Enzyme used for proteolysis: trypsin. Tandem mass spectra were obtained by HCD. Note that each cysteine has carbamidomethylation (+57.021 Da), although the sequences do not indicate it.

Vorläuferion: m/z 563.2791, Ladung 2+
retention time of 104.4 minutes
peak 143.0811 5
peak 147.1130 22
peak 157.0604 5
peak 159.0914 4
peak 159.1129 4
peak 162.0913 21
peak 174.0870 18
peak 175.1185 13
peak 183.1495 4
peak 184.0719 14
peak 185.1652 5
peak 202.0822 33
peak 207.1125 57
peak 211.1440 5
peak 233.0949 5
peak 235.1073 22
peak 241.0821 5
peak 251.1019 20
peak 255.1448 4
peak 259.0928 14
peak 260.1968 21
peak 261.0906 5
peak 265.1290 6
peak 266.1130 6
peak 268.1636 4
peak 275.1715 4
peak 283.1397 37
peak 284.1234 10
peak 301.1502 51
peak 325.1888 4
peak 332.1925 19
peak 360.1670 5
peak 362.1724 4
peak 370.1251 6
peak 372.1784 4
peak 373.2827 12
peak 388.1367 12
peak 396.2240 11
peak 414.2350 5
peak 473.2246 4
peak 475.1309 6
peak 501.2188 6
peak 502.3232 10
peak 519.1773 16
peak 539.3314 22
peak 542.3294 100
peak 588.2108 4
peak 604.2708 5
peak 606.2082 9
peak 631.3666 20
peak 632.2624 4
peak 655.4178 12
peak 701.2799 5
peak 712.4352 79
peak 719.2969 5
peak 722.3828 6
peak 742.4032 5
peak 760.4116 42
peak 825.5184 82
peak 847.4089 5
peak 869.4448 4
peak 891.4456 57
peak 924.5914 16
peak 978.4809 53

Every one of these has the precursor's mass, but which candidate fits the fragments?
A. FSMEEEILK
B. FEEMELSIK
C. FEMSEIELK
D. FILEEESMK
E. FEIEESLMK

A
In terms of matched b and y ions, the counts are 9 for A, 3 for B, 5 for C, 2 for D and 2 for E.

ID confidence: 0.99
Peak identities:
147.1130  y1
207.1125  a2
235.1073  b2
260.1968  y2
370.1251  int. EEE-H2O
372.1784  int. EEI
373.2827  y3
388.1367  int. EEE
501.2188  int. EEEI
502.3232  y4
519.1773  int. MEEE
631.3666  y5
742.4032  y6-H2O
760.4116  y6
891.4456  y7
978.4809  y8
Likely co-fragmented peptide: NSVLGLPLGGAK (2+), giving b2 202.0822, y3 275.1715, b3 301.1502, y4 332.1925, b4 414.2350, y6 542.3294, y7 655.4178, y8 712.4352, y9 825.5184, y10 924.5914